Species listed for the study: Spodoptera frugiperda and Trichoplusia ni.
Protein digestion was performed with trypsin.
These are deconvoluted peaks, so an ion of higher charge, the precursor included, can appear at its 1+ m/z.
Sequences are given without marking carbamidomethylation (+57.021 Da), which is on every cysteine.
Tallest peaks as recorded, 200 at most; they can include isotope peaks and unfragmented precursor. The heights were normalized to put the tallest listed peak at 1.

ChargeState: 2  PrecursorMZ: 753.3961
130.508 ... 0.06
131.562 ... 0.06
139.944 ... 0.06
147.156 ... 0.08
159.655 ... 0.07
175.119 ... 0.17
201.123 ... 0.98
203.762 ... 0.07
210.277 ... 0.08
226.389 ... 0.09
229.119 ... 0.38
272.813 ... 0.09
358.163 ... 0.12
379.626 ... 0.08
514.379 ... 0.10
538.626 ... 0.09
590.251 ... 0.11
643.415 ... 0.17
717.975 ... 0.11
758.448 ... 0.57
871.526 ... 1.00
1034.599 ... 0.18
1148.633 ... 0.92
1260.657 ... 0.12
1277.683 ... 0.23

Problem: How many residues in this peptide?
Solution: 12 residues long.

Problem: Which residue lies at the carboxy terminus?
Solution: Residue: arginine (R).

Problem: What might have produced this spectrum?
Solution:
* DLENYLDELLLR, 99%

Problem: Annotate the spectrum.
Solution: 175.12 = y_1; 201.12 = a_2; 229.12 = b_2; 358.16 = b_3; 514.38 = y_4; 643.42 = y_5; 758.45 = y_6; 871.53 = y_7; 1034.60 = y_8; 1148.63 = y_9; 1260.66 = y_10-NH3; 1277.68 = y_10

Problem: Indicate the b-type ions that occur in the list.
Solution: b2 and b3.

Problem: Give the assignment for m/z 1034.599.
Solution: The ion at m/z 1034.599 is y_8, corresponding to the last 8 residues (YLDELLLR), charge 1+.

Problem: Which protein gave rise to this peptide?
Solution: Rab11 family-interacting protein 2 (LOC118274232, A0A2H1WBY4, Spodoptera frugiperda), residues 440 to 451; the same sequence is also encoded elsewhere (other genes: 1).